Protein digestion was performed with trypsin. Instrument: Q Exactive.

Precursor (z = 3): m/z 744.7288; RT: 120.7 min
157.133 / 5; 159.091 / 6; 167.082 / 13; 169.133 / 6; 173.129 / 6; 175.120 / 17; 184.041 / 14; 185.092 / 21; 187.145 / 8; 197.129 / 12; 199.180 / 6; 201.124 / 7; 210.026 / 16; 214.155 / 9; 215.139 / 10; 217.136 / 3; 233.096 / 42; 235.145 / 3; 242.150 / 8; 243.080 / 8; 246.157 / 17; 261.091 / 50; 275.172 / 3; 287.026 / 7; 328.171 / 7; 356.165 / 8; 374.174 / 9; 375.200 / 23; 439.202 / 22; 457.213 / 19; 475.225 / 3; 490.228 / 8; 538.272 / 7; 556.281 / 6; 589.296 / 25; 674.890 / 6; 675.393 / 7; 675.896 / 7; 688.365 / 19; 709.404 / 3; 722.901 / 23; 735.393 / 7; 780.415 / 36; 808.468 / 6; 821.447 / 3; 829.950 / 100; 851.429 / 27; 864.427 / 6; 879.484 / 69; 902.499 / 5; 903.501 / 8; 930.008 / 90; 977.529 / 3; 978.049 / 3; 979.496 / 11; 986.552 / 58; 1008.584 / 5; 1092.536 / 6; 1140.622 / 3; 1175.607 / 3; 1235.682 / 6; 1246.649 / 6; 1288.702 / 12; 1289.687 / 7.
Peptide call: EMLTVVDRPVIQYVVDEAR [99%]
Modified residues: none
Molecular formula: C98H162N26O31S
Theoretical neutral mass: 2231.1620 Da
Cleavages seen: 16 of 18
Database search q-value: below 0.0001
Stretches of unproven order: E1-M2, P9-V10
Peak assignments: 175.12 (y1 +R), 246.16 (y2 +A), 375.20 (y3 +E), 490.23 (y4 +D), 589.30 (y5 +V), 688.37 (y6 +V), 851.43 (y7 +Y), 979.50 (y8 +Q), 1288.70 (y11 +PVI), 722.90 (y12²⁺ +R), 780.42 (y13²⁺ +D), 829.95 (y14²⁺ +V), 879.48 (y15²⁺ +V), 930.01 (y16²⁺ +T), 986.55 (y17²⁺ +L), 261.09 (b2 +EM), 374.17 (b3 +L), 475.23 (b4 +T), 1140.62 (b10), 538.27 (y9-NH3²⁺), 243.08 (b2-H2O), 356.17 (b3-H2O), 457.21 (b4-H2O), 556.28 (b5-H2O), 1235.68 (b11-H2O), 233.10 (a2), 169.13 (PV-CO internal), 173.13 (TV-CO internal), 187.15 (LT-CO internal), 197.13 (PV internal), 201.12 (TV internal), 214.16 (IQ-CO internal), 215.14 (LT internal), 242.15 (IQ internal)